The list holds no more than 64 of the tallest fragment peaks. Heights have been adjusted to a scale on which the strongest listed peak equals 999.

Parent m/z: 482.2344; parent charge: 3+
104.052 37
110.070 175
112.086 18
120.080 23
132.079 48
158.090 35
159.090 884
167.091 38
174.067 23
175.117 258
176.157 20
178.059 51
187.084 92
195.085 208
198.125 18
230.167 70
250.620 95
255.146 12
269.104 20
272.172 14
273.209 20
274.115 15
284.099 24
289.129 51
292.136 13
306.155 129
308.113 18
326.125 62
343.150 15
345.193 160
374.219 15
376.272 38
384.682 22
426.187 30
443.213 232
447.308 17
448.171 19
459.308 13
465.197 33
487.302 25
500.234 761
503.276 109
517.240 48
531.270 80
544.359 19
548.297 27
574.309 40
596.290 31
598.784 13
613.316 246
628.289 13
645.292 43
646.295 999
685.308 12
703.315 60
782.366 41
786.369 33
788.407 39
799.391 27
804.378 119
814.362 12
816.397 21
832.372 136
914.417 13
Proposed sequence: (tmt)-DWDWLGHMR (near certain, 99%)
Calculated monoisotopic mass: 1443.6920 Da; Matched intensity: 84%; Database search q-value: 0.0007; Neutral mass: 1443.681 Da; Order not shown by the fragments: none
Annotation:
mz,ion
104.052,immonium M
110.070,immonium H
112.086,immonium R-NH3
158.090,y1-NH3
159.090,immonium W
167.091,int(GH-CO)
175.117,y1
195.085,int(GH)
230.167,intact tag
250.620,y4++
269.104,int(HM)
289.129,y2-NH3
306.155,y2
326.125,int(GHM)
345.193,b1
426.187,y3-NH3
443.213,y3
500.234,y4
503.276,a2
531.270,b2
596.290,y5-NH3
613.316,y5
628.289,b3-H2O
646.295,b3
782.366,y6-NH3
799.391,y6
804.378,a4
814.362,b4-H2O
832.372,b4
914.417,y7

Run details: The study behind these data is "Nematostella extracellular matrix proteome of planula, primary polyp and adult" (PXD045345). The origin of the sample is Nematostella vectensis. Conditions of this sample: material: decellularized mesoglea (extracellular matrix). Protease for the digest: trypsin. Which instrument? Q Exactive.